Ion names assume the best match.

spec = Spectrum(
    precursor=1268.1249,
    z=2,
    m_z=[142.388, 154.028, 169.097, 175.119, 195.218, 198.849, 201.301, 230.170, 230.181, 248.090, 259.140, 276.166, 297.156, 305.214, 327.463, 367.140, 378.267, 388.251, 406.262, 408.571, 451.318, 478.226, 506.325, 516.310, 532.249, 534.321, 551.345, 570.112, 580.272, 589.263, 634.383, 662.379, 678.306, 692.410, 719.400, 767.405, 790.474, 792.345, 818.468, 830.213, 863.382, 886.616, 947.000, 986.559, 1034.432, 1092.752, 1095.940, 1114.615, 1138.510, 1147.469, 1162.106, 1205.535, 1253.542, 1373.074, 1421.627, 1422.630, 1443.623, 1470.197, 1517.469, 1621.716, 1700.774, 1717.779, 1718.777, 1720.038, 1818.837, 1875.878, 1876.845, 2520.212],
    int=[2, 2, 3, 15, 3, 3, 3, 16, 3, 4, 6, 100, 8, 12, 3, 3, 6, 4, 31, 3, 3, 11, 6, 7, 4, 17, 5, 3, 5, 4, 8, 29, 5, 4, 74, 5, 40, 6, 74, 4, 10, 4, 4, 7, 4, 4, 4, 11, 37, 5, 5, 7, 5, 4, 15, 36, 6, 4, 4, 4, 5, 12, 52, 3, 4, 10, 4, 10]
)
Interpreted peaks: 175.119 (y1), 276.166 (y2), 478.226 (y4), 678.306 (y6), 792.345 (y7), 863.382 (y8), 1138.510 (y10), 1253.542 (y11), 1421.627 (y13), 1717.779 (y16), 406.262 (b1), 534.321 (b2), 662.379 (b3), 719.400 (b4), 818.468 (b5), 986.559 (b7), 1114.615 (b8), 259.140 (y2-NH3), 589.263 (y5-H2O), 516.310 (b2-H2O), 378.267 (a1), 506.325 (a2), 634.383 (a3), 790.474 (a5), 169.097 (int(PA)), 297.156 (int(PAQ)), 580.272 (int(PAQPAD)), 305.214 (whole tag)
Candidate sequences:
1. (tmtpro)-TQQGVPAQPADFQANAESDTR (prob. 99%)
Mods: a TMTpro tag on the N-terminus
Calculated mass: 2534.2322 Da
Precursor error: +1.2 ppm
Backbone bonds with an ion: 15 of 20
Measured neutral mass: 2534.235 Da

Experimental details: The analysed material came from Mus musculus. Conditions of this sample: strain: C57BL/6J; genotype: wild type; mixed in run: ages 6, 15, 24 and 30 months. Protease for the digest: trypsin. Data were collected on Orbitrap Fusion Lumos.